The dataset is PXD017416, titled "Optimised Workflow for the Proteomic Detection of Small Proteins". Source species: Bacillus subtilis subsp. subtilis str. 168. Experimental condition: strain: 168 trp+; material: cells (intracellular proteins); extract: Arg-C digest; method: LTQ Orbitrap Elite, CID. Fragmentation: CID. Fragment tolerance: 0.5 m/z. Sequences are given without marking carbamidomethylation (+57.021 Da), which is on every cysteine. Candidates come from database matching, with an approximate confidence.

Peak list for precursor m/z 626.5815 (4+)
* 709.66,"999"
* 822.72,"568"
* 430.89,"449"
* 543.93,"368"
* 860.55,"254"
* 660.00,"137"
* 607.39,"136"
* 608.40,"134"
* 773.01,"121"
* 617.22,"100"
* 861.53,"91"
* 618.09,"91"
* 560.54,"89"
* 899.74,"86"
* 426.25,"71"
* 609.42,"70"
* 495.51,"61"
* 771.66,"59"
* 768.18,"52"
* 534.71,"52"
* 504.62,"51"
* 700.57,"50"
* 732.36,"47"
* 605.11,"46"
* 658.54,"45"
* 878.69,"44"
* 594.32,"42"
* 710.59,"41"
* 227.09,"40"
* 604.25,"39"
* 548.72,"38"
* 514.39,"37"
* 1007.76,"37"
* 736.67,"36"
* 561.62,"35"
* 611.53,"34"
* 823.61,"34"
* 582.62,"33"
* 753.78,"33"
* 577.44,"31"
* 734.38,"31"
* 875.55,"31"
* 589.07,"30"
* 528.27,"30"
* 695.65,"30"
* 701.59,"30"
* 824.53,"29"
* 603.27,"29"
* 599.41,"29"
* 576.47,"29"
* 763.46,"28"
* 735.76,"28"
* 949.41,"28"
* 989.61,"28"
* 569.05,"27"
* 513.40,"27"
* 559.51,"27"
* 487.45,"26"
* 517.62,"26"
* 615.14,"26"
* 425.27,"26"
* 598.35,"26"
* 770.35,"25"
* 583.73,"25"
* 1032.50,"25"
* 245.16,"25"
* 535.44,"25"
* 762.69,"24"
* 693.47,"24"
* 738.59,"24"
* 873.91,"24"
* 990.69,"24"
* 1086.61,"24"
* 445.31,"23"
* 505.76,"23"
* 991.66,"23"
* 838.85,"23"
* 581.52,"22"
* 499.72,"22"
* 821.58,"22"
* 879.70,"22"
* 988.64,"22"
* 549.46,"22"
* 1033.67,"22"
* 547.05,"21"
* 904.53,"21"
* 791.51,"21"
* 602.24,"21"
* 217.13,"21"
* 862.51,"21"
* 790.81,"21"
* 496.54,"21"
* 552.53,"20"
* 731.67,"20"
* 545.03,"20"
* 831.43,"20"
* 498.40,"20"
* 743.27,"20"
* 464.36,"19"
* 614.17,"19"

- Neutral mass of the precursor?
  2502.297 Da, which is the difference m/z − 1.00728 multiplied by 4.

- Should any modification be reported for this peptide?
  Negative.

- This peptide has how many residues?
  23 residues.

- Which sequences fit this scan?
  VKTYEAIVKGDNVPEPGVPESFK, 0.99

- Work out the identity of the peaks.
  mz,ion
430.89,y8 2+
543.93,y10 2+
607.39,y5
660.00,b12 2+
709.66,b13 2+
763.46,y7
822.72,b15 2+
860.55,y8
861.53,y8 iso1
899.74,b17 2+
904.53,b8
1086.61,y10

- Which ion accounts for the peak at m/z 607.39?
  The signal at m/z 607.39 corresponds to y5, namely the last 5 residues (PESFK), charge 1+.

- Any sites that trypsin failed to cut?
  After K2 and K9; 2 in total.